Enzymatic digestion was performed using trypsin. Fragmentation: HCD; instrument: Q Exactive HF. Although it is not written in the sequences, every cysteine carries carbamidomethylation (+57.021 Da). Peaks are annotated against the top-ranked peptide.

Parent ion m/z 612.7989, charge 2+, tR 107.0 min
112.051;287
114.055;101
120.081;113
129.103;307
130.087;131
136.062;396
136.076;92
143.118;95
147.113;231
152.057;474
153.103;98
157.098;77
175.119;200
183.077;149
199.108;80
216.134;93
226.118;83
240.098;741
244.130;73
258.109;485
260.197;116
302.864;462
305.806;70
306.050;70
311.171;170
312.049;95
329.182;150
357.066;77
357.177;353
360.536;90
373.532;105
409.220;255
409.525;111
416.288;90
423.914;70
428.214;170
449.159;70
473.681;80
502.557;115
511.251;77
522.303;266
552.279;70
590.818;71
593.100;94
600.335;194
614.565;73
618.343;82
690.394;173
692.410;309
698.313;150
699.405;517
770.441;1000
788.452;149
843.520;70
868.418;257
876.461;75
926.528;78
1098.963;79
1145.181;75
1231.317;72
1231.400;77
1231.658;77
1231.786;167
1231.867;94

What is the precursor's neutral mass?
The calculation (m/z − 1.00728) × 2 returns 1223.583 Da.

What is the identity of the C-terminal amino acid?
Lysine, symbol K.

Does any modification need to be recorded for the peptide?
Yes. Modification(s): acetylation on the N-terminus and phosphorylation on S7.

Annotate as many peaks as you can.
| m/z | ion |
|---|---|
| 147.113 | y1 |
| 260.197 | y2 |
| 416.288 | y4 |
| 698.313 | y6 |
| 868.418 | y8 |
| 114.055 | b1 |
| 258.109 | b3 |
| 357.177 | b4 |
| 428.214 | b5 |
| 129.103 | y1-H2O |
| 130.087 | y1-NH3 |
| 600.335 | y6-H3PO4 |
| 699.405 | y7-H3PO4 |
| 770.441 | y8-H3PO4 |
| 926.528 | y10-H3PO4 |
| 183.077 | b2-H2O |
| 240.098 | b3-H2O |
| 329.182 | a4 |
| 157.098 | internal GV |
| 226.118 | internal SGV-H2O |
| 244.130 | internal SGV |

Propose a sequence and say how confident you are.
(ac)-ASGVAVS(ph)DGVIK (almost certain, 99%)